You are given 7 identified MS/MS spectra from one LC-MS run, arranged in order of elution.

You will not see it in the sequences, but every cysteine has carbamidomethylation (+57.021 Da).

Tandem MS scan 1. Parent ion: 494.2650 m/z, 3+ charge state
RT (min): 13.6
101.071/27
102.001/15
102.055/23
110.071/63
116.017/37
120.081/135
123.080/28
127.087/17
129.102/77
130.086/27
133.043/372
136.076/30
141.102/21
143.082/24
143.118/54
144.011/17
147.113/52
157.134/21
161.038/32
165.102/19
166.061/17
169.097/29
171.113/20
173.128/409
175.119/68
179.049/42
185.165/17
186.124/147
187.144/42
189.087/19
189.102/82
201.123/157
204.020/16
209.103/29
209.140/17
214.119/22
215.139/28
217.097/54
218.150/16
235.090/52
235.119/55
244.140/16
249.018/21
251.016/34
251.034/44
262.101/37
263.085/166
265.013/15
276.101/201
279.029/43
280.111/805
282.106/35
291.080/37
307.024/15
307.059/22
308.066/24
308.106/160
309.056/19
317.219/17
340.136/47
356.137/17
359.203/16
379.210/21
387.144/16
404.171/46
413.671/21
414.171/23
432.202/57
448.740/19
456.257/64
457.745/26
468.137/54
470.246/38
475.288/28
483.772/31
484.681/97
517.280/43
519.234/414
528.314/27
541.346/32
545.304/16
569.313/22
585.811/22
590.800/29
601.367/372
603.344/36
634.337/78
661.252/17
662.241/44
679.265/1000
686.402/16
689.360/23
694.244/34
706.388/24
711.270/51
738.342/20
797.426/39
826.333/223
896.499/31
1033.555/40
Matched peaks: {"imm. E": 102.055, "imm. H": 110.071, "y1": 175.119, "a2": 186.124, "b2": 214.119, "y4": 470.246, "y9^2": 517.280, "y5": 569.313, "y10^2": 585.811, "y11^2": 634.337, "y7": 797.426, "y8": 896.499, "y9": 1033.555}
Possible identities:
#1 NVPHHVEVVSAHR	good
Molecular formula: C64H101N23O18 | Theoretical neutral mass: 1479.7695 Da | Measured neutral mass: 1479.773 Da | Order not shown by the fragments: N1-V2, E7-V8, S10-H12

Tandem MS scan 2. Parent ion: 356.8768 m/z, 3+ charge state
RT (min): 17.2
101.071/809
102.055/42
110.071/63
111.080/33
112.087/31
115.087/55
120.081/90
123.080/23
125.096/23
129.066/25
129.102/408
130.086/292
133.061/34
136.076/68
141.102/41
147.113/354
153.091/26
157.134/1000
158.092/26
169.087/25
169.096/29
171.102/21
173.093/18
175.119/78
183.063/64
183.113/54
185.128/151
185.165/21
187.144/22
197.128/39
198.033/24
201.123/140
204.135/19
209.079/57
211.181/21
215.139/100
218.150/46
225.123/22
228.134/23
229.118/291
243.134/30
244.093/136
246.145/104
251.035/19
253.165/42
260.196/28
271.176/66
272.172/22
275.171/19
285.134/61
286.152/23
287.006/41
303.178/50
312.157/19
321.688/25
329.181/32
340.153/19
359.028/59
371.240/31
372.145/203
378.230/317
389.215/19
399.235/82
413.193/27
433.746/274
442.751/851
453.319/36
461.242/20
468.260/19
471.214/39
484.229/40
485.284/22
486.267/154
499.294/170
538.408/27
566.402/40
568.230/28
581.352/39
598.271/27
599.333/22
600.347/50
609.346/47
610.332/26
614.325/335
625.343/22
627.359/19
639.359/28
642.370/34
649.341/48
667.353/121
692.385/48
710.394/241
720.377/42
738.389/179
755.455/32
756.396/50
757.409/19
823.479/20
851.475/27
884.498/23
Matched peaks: {"internal GA-CO": 101.071, "imm. E": 102.055, "imm. R-NH3": 112.087, "internal GA": 129.066, "y1-H2O": 129.102, "y1-NH3": 130.086, "y1": 147.113, "a2": 157.134, "b2": 185.128, "y2-NH3": 201.123, "internal IE-CO": 215.139, "y2": 218.150, "internal IE-H2O": 225.123, "internal IE": 243.134, "y3": 275.171, "y7^2": 321.688, "y8^2": 378.230, "y5": 389.215, "internal ELR": 399.235, "y9-H2O^2": 433.746, "y9^2": 442.751, "y6": 486.267, "y10^2": 499.294, "y7-NH3": 625.343, "y7": 642.370, "y8": 755.455, "a9": 823.479, "b9": 851.475, "y9": 884.498}
Possible identities:
#1 AIELRPGGGAK	firm
Molecular formula: C46H81N15O14 | Theoretical neutral mass: 1067.6087 Da | Measured neutral mass: 1067.609 Da | Order not shown by the fragments: none

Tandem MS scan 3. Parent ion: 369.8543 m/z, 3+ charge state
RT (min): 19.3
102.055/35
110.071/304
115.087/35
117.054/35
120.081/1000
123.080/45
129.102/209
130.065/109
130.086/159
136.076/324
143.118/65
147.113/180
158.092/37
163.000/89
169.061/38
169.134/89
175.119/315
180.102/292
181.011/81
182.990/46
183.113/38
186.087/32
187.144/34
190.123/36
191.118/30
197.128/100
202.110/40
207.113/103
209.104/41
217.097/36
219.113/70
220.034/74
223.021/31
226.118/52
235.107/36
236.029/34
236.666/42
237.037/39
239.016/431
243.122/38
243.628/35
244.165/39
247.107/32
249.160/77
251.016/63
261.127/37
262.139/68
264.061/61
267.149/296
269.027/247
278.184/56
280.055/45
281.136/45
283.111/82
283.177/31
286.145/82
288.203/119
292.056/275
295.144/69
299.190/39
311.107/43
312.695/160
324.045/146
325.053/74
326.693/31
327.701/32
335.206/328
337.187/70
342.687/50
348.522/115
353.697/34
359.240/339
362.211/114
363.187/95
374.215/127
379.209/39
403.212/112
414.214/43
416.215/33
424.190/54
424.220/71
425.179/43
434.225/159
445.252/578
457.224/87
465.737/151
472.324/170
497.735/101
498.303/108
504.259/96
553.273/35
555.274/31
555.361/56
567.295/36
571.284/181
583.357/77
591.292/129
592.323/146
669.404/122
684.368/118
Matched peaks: {"imm. H": 110.071, "y1-H2O": 129.102, "y1-NH3": 130.086, "imm. Y": 136.076, "y1": 147.113, "b2-CH4SO": 197.128, "y4-NH3^2": 209.104, "b2": 261.127, "y2": 262.139, "y5^2": 286.145, "y6^2": 342.687, "prec-CH4SO^3": 348.522, "y3": 363.187, "y4-H2O": 416.215, "b3": 424.190, "y7^2": 424.220, "y4": 434.225, "y8-CH4SO^2": 465.737, "y8^2": 497.735, "y5-H2O": 553.273, "y5": 571.284, "y6": 684.368}
Possible identities:
#1 LM(ox)YLHATDK	firm
Molecular formula: C49H78N12O15S | Theoretical neutral mass: 1106.5430 Da | Measured neutral mass: 1106.541 Da | Order not shown by the fragments: none

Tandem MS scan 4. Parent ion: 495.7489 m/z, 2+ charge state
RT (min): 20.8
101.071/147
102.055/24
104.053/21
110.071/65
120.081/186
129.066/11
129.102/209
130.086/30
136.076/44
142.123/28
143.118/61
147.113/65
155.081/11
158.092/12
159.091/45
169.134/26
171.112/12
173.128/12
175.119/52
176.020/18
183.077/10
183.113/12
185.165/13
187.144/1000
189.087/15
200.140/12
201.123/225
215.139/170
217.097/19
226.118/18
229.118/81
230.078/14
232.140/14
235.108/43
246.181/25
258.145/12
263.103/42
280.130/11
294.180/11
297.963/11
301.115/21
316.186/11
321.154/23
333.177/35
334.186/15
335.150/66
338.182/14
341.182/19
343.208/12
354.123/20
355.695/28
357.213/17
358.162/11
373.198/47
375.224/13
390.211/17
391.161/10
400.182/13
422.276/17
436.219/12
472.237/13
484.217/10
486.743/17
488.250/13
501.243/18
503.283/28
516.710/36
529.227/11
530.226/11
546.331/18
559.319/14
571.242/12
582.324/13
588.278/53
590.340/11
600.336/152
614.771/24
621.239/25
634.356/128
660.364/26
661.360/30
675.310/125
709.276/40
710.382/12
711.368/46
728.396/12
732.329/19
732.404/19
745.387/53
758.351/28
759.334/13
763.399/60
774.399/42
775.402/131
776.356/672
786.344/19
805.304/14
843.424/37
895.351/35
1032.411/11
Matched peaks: {"imm. Q": 101.071, "imm. F": 120.081, "y1-H2O": 129.102, "y1-NH3": 130.086, "y1": 147.113, "a2": 235.108, "y2-H2O": 258.145, "b2": 263.103, "y3": 333.177, "b3": 391.161, "prec-H2O^2": 486.743, "y5": 503.283, "y6": 600.336, "y7-NH3": 711.368, "y7": 728.396, "y8": 843.424}
Possible identities:
#1 FDQPGIGQ(deam)K	good
Molecular formula: C44H67N11O15 | Theoretical neutral mass: 989.4818 Da | Measured neutral mass: 989.483 Da | Order not shown by the fragments: G5-I6, G7-Q8

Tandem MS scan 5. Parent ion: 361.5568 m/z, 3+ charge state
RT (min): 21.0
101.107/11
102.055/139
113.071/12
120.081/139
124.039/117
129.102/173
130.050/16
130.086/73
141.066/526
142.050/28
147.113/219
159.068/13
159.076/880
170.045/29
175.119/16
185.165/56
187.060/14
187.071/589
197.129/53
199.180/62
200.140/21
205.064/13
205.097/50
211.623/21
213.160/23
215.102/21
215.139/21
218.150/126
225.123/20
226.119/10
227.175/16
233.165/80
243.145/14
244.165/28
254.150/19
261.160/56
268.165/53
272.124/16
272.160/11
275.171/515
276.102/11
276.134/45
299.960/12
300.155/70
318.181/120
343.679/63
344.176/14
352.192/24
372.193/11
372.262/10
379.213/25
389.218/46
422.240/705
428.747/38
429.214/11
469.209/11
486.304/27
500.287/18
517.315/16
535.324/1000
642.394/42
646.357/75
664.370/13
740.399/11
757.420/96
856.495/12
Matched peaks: {"imm. K": 101.107, "y1-H2O": 129.102, "y1-NH3": 130.086, "y1": 147.113, "a2": 199.180, "b2": 227.175, "y2": 244.165, "y3": 372.262, "y7^2": 379.213, "y8^2": 428.747, "y4": 486.304, "y6": 642.394, "y7-NH3": 740.399, "y7": 757.420, "y8": 856.495}
Possible identities:
#1 LLVDGVNKPK	good
Molecular formula: C49H87N13O14 | Theoretical neutral mass: 1081.6495 Da | Measured neutral mass: 1081.649 Da | Order not shown by the fragments: G5-V6

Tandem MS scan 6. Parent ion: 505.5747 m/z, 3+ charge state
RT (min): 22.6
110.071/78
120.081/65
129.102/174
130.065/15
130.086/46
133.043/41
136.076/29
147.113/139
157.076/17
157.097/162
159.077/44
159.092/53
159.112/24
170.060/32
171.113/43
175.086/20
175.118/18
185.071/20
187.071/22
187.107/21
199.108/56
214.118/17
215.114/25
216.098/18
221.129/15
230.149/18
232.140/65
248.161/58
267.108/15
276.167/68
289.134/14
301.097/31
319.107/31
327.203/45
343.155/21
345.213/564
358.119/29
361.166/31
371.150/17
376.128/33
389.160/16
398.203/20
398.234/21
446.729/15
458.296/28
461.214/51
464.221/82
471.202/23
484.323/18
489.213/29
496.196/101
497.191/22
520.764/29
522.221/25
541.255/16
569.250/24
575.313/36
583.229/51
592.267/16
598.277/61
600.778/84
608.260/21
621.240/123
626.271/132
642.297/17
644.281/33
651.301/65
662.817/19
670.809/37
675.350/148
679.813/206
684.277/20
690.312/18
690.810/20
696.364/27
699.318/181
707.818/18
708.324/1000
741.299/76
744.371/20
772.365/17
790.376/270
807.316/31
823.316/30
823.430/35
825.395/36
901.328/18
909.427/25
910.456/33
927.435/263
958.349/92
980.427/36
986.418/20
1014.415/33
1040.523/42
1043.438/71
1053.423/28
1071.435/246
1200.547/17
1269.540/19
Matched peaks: {"imm. H": 110.071, "a2": 129.102, "y1-NH3": 130.086, "imm. C(cam)": 133.043, "y1": 147.113, "b2": 157.097, "internal GT": 159.077, "internal PT-CO": 171.113, "internal PT": 199.108, "b3": 214.118, "internal GGT": 216.098, "y2-H2O": 230.149, "y2": 248.161, "internal GTC-H2O": 301.097, "internal GTC": 319.107, "y3-H2O": 327.203, "y3": 345.213, "internal GGTC": 376.128, "y4": 458.296, "y8^2": 464.221, "y9^2": 520.764, "y10-NH3^2": 592.267, "y10^2": 600.778, "y11-H2O^2": 642.297, "y11^2": 651.301, "y12-H2O^2": 670.809, "y6": 675.350, "y12^2": 679.813, "y13-H2O^2": 699.318, "y13^2": 708.324, "y7-H2O": 772.365, "y7": 790.376, "y8-H2O": 909.427, "y8": 927.435, "y9": 1040.523, "y10": 1200.547}
Possible identities:
#1 VGGTCLHN(deam)GCIPTK	firm
Molecular formula: C62H103N19O21S2 | Theoretical neutral mass: 1513.7017 Da | Measured neutral mass: 1513.702 Da | Order not shown by the fragments: G9-C10

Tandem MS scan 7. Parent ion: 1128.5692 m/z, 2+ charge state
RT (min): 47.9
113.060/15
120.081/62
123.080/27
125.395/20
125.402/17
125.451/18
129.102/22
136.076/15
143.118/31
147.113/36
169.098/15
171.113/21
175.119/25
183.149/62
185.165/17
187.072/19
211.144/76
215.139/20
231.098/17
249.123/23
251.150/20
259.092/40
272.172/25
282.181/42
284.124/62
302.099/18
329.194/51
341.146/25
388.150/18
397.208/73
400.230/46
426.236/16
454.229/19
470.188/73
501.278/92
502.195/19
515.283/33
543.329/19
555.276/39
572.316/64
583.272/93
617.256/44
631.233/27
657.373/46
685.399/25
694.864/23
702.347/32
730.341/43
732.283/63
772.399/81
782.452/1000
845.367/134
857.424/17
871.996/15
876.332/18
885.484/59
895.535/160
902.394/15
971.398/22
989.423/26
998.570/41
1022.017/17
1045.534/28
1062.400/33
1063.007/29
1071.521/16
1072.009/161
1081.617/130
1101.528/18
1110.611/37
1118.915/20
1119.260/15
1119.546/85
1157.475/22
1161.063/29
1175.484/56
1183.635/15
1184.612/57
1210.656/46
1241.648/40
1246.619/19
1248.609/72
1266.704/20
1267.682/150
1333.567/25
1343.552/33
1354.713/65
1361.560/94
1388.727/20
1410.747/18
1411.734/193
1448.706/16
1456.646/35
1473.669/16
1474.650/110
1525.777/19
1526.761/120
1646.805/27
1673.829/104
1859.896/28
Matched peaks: {"imm. F": 120.081, "internal PA": 169.098, "y1": 175.119, "a2": 183.149, "internal AD": 187.072, "b2": 211.144, "y2": 272.172, "b3": 282.181, "internal PAD": 284.124, "internal DGE": 302.099, "y3": 329.194, "internal PADG": 341.146, "b4": 397.208, "y4": 400.230, "a5": 426.236, "b5": 454.229, "internal PADGE": 470.188, "y5": 501.278, "a6": 555.276, "y6": 572.316, "b6": 583.272, "internal PADGEF": 617.256, "y7": 685.399, "a7": 702.347, "b7": 730.341, "y8": 782.452, "b8": 845.367, "y9": 895.535, "b9": 902.394, "b10": 989.423, "y21-H2O^2": 1063.007, "y21^2": 1072.009, "y10": 1081.617, "prec-H2O^2": 1119.546, "b12-H2O": 1157.475, "b12": 1175.484, "y11": 1210.656, "y12": 1267.682, "a13": 1333.567, "b13-H2O": 1343.552, "y13": 1354.713, "b13": 1361.560, "y14": 1411.734, "b14-H2O": 1456.646, "b14": 1474.650, "y15": 1526.761, "y16": 1673.829, "y18": 1859.896}
Possible identities:
#1 LPADGEFDGSGQ(deam)WIPLATAGPR	good
Molecular formula: C101H150N26O33 | Theoretical neutral mass: 2255.0859 Da | Measured neutral mass: 2255.124 Da | Order not shown by the fragments: none

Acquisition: The proteins were cleaved with trypsin. The peptide ions were fragmented by HCD; the mass spectrometer was Orbitrap Exploris 480.